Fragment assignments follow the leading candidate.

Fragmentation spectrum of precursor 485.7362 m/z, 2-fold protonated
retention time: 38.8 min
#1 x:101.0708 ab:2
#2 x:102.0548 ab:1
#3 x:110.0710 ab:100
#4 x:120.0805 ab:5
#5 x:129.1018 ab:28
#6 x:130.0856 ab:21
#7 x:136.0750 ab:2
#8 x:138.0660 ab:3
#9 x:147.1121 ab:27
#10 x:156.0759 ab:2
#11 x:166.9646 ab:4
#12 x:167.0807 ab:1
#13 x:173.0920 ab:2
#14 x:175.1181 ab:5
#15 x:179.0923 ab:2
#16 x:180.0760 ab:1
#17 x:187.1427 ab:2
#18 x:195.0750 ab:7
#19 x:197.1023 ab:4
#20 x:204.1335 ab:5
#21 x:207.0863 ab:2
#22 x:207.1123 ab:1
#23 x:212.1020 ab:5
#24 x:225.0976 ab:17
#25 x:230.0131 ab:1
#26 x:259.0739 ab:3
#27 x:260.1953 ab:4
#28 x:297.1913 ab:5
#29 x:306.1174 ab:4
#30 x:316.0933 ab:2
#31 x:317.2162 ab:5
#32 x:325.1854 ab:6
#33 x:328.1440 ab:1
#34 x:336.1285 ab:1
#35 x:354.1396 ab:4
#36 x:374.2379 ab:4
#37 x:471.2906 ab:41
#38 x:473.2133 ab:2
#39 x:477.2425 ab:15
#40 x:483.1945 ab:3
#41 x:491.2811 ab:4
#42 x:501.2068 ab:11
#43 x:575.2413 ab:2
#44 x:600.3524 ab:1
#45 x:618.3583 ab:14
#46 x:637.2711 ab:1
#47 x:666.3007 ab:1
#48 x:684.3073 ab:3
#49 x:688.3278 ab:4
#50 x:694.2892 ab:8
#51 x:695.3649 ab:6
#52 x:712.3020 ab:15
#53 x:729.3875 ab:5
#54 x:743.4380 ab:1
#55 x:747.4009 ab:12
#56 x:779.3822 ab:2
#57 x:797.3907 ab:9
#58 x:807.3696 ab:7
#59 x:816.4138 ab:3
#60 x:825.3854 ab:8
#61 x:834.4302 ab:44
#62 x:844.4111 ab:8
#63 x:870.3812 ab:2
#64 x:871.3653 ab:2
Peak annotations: y1 147.11 | y2 204.13 | y3 317.22 | y5 491.28 | y7 695.36 | y1-H2O 129.10 | y1-NH3 130.09 | y8-NH3 825.39 | b2-CH4SO 212.10 | b2-NH3 259.07 | b3-NH3 316.09 | a1 101.07 | imm F 120.08
Proposed sequence: QM[Oxidation]GFSSLGK
Match probability: 0.99
PTMs: oxidation on M2
Theoretical neutral mass: 969.4590 Da
Share of listed intensity explained: 23%
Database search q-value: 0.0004
Protein match: Acetyltransferase RfbO, CysE/LacA/LpxA/NodL family (VC_0252, H9L4Q4)
Location: 14-22
Observed mass: 969.458 Da
Stretches of unproven order: Q1-M2, G3-F4

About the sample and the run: The sample was taken from Vibrio cholerae O1 biovar El Tor str. N16961. Conditions of this sample: material: cell lysate immunoprecipitate; genotype: wild type with SPA-tagged vcdP over-expression plasmid; treatment: anti-FLAG pull-down; medium: LB; time: mid-log phase. Proteins were subjected to digestion with trypsin. Precursors were fragmented using HCD; instrument: Q Exactive Plus.